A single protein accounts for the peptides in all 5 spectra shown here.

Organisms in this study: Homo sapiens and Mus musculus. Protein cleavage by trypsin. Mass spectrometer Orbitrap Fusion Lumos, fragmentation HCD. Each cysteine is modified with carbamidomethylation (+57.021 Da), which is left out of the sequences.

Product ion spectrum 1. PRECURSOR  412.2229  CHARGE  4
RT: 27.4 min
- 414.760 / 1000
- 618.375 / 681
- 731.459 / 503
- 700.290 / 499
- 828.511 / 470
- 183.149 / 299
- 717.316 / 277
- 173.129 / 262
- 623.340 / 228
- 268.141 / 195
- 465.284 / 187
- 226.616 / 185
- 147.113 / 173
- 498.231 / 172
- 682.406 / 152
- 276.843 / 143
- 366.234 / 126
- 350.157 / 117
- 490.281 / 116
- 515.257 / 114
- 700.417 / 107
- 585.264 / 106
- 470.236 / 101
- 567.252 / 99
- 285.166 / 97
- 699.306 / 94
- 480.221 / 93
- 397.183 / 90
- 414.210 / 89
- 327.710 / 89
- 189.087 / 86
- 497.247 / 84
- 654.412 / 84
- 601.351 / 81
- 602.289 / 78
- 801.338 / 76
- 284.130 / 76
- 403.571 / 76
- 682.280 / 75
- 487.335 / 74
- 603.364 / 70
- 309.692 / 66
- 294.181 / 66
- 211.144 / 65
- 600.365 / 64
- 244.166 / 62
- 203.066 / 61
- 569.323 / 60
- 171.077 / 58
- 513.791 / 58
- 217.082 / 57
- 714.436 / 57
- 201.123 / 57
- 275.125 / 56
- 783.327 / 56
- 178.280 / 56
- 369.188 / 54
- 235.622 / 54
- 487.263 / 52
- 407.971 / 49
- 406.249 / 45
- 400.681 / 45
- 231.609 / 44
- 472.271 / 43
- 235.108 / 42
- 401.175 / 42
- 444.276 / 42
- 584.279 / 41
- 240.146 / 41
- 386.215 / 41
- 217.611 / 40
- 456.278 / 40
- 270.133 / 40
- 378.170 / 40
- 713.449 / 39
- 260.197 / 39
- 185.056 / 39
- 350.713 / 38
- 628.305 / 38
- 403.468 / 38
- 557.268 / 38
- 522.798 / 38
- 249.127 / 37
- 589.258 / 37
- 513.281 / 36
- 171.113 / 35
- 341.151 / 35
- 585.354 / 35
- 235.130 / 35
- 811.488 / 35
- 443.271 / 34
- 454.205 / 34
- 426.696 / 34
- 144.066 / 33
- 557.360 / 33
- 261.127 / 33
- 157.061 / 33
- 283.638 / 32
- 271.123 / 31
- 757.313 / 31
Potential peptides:
* QRETSDTPIMRALK [very high]
Peaks accounted for: y(1) = 147.113; internal TS-H2O = 171.077; internal PI-CO = 183.149; internal SD-H2O = 185.056; internal TS = 189.087; internal SD = 203.066; internal PI = 211.144; internal DT = 217.082; b(4)-H2O++ = 249.127; y(2) = 260.197; b(2)-NH3 = 268.141; y(7)+++ = 276.843; b(2) = 285.166; y(5)++ = 309.692; b(6)-H2O++ = 350.157; y(6)++ = 366.234; a(3) = 386.215; b(3)-NH3 = 397.183; b(7)-H2O++ = 400.681; b(7)-NH3++ = 401.175; y(7)-NH3++ = 406.249; precursor-NH3++++ = 407.971; b(3) = 414.210; y(7)++ = 414.760; y(8)-H2O++ = 456.278; y(8)++ = 465.284; internal IMRA = 472.271; a(4) = 487.263; y(4) = 487.335; b(4)-H2O = 497.247; b(4)-NH3 = 498.231; y(9)-H2O++ = 513.791; b(4) = 515.257; y(9)++ = 522.798; internal PIMRA = 569.323; b(5)-H2O = 584.279; b(5)-NH3 = 585.264; y(5)-NH3 = 601.351; b(5) = 602.289; y(5) = 618.375; internal PIMRAL = 682.406; b(6)-H2O = 699.306; b(6)-NH3 = 700.290; y(6)-NH3 = 714.436; b(6) = 717.316; y(6) = 731.459; b(7)-NH3 = 801.338; y(7)-NH3 = 811.488; y(7) = 828.511

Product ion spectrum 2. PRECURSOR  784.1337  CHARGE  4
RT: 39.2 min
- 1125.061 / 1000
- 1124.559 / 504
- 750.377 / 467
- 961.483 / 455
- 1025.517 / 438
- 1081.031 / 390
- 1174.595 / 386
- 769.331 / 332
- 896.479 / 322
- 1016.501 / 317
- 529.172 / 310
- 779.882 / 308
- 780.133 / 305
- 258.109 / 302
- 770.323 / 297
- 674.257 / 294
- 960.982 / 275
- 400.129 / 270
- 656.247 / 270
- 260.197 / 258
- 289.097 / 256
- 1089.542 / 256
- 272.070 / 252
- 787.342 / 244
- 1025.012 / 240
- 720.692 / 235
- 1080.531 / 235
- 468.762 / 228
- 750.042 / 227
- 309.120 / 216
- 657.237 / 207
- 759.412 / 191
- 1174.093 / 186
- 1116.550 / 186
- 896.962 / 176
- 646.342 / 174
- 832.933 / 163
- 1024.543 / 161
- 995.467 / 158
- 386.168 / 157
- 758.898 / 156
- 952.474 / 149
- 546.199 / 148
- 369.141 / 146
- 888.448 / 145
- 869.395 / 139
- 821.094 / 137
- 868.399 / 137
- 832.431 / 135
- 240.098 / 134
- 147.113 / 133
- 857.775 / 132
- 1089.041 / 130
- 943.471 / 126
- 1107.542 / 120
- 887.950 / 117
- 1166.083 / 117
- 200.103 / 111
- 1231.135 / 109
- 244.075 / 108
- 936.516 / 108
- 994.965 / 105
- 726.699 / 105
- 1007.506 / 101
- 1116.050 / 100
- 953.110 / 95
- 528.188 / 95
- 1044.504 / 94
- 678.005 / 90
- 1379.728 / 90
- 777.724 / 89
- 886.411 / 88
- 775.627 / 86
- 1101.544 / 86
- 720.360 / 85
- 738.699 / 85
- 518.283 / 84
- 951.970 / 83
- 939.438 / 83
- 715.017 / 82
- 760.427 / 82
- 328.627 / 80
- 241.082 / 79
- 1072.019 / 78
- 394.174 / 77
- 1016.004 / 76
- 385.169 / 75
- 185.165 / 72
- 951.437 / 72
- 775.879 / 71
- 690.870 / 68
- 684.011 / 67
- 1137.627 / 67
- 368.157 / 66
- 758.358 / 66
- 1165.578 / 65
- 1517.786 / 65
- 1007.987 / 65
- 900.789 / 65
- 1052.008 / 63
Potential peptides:
* QCQEQIVAQQEQFHNQIQHIQEEIK [very high]
Peaks accounted for: y(1) = 147.113; internal AQ = 200.103; internal QE-H2O = 240.098; internal QE = 258.109; y(2) = 260.197; b(2)-NH3 = 272.070; b(2) = 289.097; internal QEQ-H2O = 368.157; internal QEQ = 386.168; b(3)-NH3 = 400.129; y(4) = 518.283; b(4)-H2O = 528.188; b(4)-NH3 = 529.172; b(4) = 546.199; y(5) = 646.342; b(5)-H2O = 656.247; b(5) = 674.257; y(18)+++ = 750.042; y(12)-NH3++ = 750.377; y(12)++ = 758.898; b(6)-H2O = 769.331; precursor-NH3++++ = 779.882; precursor-NH3++++ iso1 = 780.133; b(6) = 787.342; y(13)++ = 832.431; y(13)++ iso1 = 832.933; b(7)-H2O = 868.399; b(7)-H2O iso1 = 869.395; b(7) = 886.411; y(14)-NH3++ = 887.950; y(14)-NH3++ iso1 = 888.448; y(7) = 896.479; b(8)-H2O = 939.438; y(15)-H2O++ = 951.970; y(15)-NH3++ = 952.474; y(15)++ = 960.982; y(15)++ iso1 = 961.483; y(16)-H2O++ = 1016.004; y(16)-NH3++ = 1016.501; y(8) = 1024.543; y(16)++ = 1025.012; y(16)++ iso1 = 1025.517; y(17)-NH3++ = 1080.531; y(17)-NH3++ iso1 = 1081.031; y(17)++ = 1089.041; y(17)++ iso1 = 1089.542; y(18)-NH3++ = 1116.050; y(18)-NH3++ iso1 = 1116.550; y(18)++ = 1124.559; y(18)++ iso1 = 1125.061; y(9) = 1137.627; y(19)-NH3++ = 1165.578; y(19)-NH3++ iso1 = 1166.083; y(19)++ = 1174.093; y(19)++ iso1 = 1174.595; y(11) = 1379.728

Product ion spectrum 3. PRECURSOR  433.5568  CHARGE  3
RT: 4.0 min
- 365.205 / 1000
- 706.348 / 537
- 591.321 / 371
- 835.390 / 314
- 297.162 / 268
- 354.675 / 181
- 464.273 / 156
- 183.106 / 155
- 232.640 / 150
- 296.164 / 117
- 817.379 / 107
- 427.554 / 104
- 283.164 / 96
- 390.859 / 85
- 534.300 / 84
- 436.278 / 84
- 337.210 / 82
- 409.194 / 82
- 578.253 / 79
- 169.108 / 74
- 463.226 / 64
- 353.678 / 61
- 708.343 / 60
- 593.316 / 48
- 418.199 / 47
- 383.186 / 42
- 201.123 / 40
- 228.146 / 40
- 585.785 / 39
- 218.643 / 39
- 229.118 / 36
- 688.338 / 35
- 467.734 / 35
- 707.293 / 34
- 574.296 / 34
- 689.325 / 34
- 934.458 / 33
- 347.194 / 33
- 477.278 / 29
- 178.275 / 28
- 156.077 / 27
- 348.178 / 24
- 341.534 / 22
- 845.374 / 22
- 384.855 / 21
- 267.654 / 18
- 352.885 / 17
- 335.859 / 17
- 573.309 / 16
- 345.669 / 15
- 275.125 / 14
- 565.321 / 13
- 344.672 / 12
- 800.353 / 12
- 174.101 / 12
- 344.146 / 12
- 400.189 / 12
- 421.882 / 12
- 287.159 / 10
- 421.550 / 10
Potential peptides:
* RAHVEDGGSRSK [very high]
Peaks accounted for: b(3)-H2O++ = 174.101; b(3)++ = 183.106; internal VE-CO = 201.123; b(2) = 228.146; internal VE = 229.118; b(4)++ = 232.640; y(5)++ = 267.654; y(6)-H2O++ = 287.159; y(6)++ = 296.164; b(5)++ = 297.162; a(3) = 337.210; internal VED = 344.146; y(7)-H2O++ = 344.672; b(6)-H2O++ = 345.669; b(3)-H2O = 347.194; b(3)-NH3 = 348.178; y(7)++ = 353.678; b(6)++ = 354.675; b(3) = 365.205; b(7)++ = 383.186; y(8)-H2O++ = 409.194; y(8)++ = 418.199; precursor-H2O+++ = 427.554; a(4) = 436.278; b(4) = 464.273; y(9)++ = 467.734; y(4) = 477.278; y(5) = 534.300; a(5) = 565.321; y(6)-H2O = 573.309; y(6)-NH3 = 574.296; y(6) = 591.321; b(5) = 593.316; y(7)-H2O = 688.338; y(7)-NH3 = 689.325; y(7) = 706.348; b(6) = 708.343; y(8)-H2O = 817.379; y(8) = 835.390; y(9) = 934.458

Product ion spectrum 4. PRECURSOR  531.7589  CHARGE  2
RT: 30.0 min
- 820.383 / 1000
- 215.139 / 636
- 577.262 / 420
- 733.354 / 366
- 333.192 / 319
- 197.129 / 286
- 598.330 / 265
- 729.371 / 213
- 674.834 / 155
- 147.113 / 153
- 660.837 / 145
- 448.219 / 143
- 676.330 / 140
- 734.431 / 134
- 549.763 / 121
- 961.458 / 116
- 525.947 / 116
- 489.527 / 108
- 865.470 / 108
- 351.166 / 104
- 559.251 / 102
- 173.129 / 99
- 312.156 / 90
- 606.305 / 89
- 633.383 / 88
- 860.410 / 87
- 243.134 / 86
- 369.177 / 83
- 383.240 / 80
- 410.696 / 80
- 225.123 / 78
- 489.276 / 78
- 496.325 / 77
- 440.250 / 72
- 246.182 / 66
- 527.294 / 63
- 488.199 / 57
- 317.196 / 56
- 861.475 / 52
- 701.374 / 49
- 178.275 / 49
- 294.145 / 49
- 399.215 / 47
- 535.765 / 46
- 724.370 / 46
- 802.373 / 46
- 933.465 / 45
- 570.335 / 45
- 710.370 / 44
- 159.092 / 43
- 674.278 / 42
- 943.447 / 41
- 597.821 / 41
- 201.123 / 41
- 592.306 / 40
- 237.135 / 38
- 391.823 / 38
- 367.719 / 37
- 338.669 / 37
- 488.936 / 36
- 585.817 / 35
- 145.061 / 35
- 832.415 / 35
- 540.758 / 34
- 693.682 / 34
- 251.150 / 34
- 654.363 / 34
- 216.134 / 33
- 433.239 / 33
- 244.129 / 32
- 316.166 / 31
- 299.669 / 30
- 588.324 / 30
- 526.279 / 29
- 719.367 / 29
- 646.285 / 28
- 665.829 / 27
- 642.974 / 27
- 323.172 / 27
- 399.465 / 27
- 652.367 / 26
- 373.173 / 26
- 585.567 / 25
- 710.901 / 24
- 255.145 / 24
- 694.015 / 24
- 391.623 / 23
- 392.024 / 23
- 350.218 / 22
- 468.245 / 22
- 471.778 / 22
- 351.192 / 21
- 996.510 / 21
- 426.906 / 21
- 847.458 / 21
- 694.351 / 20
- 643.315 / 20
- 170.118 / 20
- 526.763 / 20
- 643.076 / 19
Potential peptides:
* EISGVEDWK [very high]
Peaks accounted for: internal SG = 145.061; y(1) = 147.113; imm(W) = 159.092; internal IS-CO = 173.129; internal IS = 201.123; a(2) = 215.139; b(2)-H2O = 225.123; b(2) = 243.134; internal SGV = 244.129; b(3)-H2O = 312.156; y(2)-NH3 = 316.166; y(2) = 333.192; y(5)++ = 338.669; b(4)-H2O = 369.177; internal SGVE = 373.173; y(7)++ = 410.696; y(3) = 448.219; b(5)-H2O = 468.245; y(4)-H2O = 559.251; y(4) = 577.262; y(5) = 676.330; y(6) = 733.354; y(7)-H2O = 802.373; y(7) = 820.383; y(8) = 933.465
Further peaks fit a co-eluting peptide: ERLQAMMTHLHVK (3+, m/z 531.95): y(2) = 246.182; y(3) = 383.240; y(4) = 496.325; b(4) = 527.294; b(5) = 598.330; y(5) = 633.383; b(6) = 729.371; y(6) = 734.431; b(7) = 860.410; y(7) = 865.470; b(8) = 961.458; y(8) = 996.510

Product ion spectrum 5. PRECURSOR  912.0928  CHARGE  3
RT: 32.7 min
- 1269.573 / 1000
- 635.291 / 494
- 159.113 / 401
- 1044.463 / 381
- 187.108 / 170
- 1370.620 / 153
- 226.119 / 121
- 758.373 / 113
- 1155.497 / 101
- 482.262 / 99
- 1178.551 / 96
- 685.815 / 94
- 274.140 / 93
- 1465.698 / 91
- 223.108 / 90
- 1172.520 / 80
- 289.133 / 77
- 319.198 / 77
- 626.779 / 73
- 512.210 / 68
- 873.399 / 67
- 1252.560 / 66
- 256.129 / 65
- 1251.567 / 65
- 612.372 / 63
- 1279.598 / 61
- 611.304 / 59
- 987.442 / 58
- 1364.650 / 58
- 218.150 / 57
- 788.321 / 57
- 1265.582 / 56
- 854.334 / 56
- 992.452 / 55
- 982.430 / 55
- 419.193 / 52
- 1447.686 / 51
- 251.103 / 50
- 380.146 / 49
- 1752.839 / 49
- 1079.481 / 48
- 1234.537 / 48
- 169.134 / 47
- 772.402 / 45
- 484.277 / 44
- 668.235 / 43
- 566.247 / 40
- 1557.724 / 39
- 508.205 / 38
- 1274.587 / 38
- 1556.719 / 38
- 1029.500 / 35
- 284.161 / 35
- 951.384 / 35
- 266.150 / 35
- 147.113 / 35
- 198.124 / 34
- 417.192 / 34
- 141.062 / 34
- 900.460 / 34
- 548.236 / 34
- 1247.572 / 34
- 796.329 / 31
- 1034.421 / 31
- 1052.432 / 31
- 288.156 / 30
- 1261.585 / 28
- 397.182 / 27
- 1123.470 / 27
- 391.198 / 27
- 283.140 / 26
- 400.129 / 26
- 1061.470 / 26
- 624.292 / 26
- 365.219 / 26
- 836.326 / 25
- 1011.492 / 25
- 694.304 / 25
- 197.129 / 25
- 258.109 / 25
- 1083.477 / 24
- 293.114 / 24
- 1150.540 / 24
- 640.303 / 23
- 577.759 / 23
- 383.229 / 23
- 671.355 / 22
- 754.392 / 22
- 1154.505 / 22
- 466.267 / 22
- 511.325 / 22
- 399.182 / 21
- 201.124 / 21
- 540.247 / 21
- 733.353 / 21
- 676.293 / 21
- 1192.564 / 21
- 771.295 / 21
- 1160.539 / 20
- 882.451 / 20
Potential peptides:
* SVSYEQCKPVSVTPQGNDFEYTAK [very high]
Peaks accounted for: y(1) = 147.113; a(2) = 159.113; internal PV-CO = 169.134; b(2) = 187.108; internal PV = 197.129; internal PQ-CO = 198.124; y(2)-NH3 = 201.124; y(2) = 218.150; internal SY-CO = 223.108; internal PQ = 226.119; internal SY = 251.103; b(3)-H2O = 256.129; internal EQ = 258.109; internal PVS-H2O = 266.150; b(3) = 274.140; internal PQG = 283.140; internal PVS = 284.161; internal SVT = 288.156; internal CK = 289.133; internal YE = 293.114; y(3) = 319.198; internal SYE = 380.146; internal PVSV = 383.229; internal PQGN = 397.182; internal QCK = 417.192; b(4)-H2O = 419.193; y(4) = 482.262; internal PVSVT = 484.277; internal SYEQ = 508.205; internal PQGND = 512.210; b(9)++ = 540.247; b(5)-H2O = 548.236; b(5) = 566.247; y(10)-H2O++ = 577.759; y(5) = 611.304; b(11)-H2O++ = 624.292; y(11)-NH3++ = 626.779; y(11)++ = 635.291; b(6)-H2O = 676.293; y(12)++ = 685.815; b(6) = 694.304; b(13)++ = 733.353; y(6) = 758.373; b(7)-H2O = 836.326; b(7) = 854.334; y(7) = 873.399; b(8) = 982.430; y(8) = 987.442; y(9) = 1044.463; b(9)-H2O = 1061.470; b(9) = 1079.481; y(10)-H2O = 1154.505; y(10)-NH3 = 1155.497; b(10)-H2O = 1160.539; y(10) = 1172.520; b(10) = 1178.551; b(11)-H2O = 1247.572; y(11)-H2O = 1251.567; y(11)-H2O iso1 = 1252.560; b(11) = 1265.582; y(11) = 1269.573; y(22)++ = 1274.587; b(12) = 1364.650; y(12) = 1370.620; b(13)-H2O = 1447.686; b(13) = 1465.698; y(14) = 1556.719; y(14) iso1 = 1557.724; y(16) = 1752.839

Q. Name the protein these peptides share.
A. M-phase phosphoprotein 9 (MPHOSPH9, Q99550, Homo sapiens).

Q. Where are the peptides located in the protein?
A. QCQEQIVAQQEQFHNQIQHIQEEIK (99-123), RAHVEDGGSRSK (308-319), EISGVEDWK (629-637), QRETSDTPIMRALK (887-900), SVSYEQCKPVSVTPQGNDFEYTAK (1084-1107).

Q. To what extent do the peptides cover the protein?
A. 7% coverage, from 84 of 1183 residues.